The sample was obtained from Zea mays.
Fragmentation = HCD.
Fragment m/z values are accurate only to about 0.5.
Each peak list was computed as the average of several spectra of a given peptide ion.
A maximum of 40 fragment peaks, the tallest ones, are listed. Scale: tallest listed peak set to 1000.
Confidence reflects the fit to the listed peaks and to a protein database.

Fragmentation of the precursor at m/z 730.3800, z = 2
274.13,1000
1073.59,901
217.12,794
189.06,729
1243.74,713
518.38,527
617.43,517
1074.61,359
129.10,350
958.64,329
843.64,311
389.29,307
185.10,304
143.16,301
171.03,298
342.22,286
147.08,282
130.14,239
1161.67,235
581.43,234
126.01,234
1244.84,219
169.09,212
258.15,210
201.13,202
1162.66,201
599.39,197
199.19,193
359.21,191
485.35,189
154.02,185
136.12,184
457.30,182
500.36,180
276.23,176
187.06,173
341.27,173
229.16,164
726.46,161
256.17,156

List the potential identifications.
SEGLDDLLVELEK
Certainty: 0.99

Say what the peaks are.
{"129.10": "y1-H2O", "147.08": "y1", "189.06": "a2", "199.19": "b2-H2O", "217.12": "b2", "256.17": "b3-H2O", "258.15": "y2-H2O", "274.13": "b3", "276.23": "y2", "359.21": "a4", "389.29": "y3", "500.36": "y4-H2O", "518.38": "y4", "599.39": "y5-H2O or b6-H2O", "617.43": "y5", "843.64": "y7", "958.64": "y8", "1073.59": "y9", "1074.61": "y9 M+1", "1243.74": "y11", "1244.84": "y11 M+1"}

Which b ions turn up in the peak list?
b2 and b3.